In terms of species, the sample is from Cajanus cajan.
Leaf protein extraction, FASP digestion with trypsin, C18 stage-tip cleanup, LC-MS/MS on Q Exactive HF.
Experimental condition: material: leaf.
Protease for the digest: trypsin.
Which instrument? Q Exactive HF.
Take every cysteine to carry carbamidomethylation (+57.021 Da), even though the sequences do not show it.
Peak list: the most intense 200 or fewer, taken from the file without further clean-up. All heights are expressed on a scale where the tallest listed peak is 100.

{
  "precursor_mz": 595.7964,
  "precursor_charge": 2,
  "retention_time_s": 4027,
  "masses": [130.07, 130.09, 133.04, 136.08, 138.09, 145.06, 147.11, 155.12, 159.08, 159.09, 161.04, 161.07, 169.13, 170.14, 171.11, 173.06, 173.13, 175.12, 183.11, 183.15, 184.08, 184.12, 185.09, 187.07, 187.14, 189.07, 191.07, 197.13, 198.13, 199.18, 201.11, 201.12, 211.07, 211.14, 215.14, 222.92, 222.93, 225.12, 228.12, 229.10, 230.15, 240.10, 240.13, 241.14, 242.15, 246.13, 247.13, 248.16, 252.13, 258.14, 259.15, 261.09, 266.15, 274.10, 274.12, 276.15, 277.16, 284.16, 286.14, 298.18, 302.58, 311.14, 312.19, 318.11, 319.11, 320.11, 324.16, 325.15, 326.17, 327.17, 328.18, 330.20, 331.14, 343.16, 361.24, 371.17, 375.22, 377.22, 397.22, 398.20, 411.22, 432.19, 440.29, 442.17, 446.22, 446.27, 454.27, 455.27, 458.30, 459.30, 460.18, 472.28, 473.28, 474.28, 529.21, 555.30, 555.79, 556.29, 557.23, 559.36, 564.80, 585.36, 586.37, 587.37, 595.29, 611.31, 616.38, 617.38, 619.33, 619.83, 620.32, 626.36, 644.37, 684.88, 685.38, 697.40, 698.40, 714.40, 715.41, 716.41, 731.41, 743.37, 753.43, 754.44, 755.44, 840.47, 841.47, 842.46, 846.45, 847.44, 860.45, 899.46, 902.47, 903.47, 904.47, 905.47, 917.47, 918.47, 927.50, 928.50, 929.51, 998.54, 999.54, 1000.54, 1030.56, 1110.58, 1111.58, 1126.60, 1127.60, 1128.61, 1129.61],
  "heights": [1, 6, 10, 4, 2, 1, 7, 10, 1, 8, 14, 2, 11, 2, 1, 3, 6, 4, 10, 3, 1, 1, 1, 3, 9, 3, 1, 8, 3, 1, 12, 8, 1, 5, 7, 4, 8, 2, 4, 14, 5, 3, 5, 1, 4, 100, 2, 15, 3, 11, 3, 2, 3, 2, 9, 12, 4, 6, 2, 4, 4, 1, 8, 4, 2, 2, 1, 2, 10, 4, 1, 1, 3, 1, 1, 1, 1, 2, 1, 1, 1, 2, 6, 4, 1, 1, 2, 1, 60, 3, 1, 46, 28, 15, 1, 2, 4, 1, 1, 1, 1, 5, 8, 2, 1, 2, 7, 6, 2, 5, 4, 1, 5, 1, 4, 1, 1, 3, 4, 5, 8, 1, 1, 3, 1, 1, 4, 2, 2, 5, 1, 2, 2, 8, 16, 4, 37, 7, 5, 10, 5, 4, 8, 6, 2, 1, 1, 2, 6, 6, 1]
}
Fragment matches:
y1 +K: 147.11
y2 +T: 248.16
y3 +L: 361.24
y4 +P: 458.30
y5 +W: 644.37
y6 +S: 731.41
y7 +E: 860.45
y8 +G: 917.47
y9 +I: 1030.56
b2 +CI: 274.12
b3 +G: 331.14
b4 +E: 460.18
y1-NH3: 130.09
y2-H2O: 230.15
y4-H2O: 440.29
y5-H2O: 626.36
y8-H2O: 899.46
b4-H2O: 442.17
b5-H2O: 529.21
a1: 133.04
a2: 246.13
a4: 432.19
internal GE-CO: 159.08
internal IG: 171.11
internal PL-CO: 183.15
internal GE: 187.07
internal LT-CO: 187.14
internal LT-H2O: 197.13
internal PL: 211.14
internal LT: 215.14
internal GES: 274.10
internal PLT: 312.19
internal SWP: 371.17
internal WPL: 397.22
W immonium: 159.09
internal LT-H2O iso1: 198.13
a2 iso1: 247.13
y4 iso1: 459.30
y8 iso1: 918.47
Candidate: CIGESWPLTK, probability 99%
Modifications: only the fixed ones
Chemical formula: C53H83N13O16S
Precursor error: -1.6 ppm
Cleavages seen: 9 of 9
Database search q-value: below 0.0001
Organism: Cajanus cajan
Precursor neutral mass: 1189.578 Da
Order taken from the database: none
Further peaks fit a co-eluting peptide: VTTILQQASSHGLTVAR (3+, m/z 594.67): y1 175.12, b2 201.12, y4 446.27, y5 559.36, y6 616.38, y7 753.43, y8 840.47, y9 927.50, y10 998.54, y11 1126.60